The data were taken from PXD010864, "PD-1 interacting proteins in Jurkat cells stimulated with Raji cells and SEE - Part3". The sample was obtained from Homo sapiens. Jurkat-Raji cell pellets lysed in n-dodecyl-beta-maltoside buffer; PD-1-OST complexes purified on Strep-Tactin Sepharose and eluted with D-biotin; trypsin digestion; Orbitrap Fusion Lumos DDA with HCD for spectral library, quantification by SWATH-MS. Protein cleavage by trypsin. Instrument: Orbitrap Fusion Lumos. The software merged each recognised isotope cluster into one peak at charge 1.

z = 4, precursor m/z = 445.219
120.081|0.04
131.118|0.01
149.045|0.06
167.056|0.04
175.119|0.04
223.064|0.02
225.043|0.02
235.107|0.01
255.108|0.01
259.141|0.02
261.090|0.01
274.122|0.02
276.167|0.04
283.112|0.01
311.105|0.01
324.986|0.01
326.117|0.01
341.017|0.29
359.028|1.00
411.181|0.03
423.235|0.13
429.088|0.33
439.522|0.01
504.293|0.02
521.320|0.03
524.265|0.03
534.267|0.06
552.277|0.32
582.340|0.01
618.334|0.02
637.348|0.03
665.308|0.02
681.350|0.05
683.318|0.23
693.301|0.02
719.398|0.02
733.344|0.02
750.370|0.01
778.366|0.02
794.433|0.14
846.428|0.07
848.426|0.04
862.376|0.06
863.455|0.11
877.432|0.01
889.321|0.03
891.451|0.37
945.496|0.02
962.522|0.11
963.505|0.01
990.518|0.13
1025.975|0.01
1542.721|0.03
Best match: none found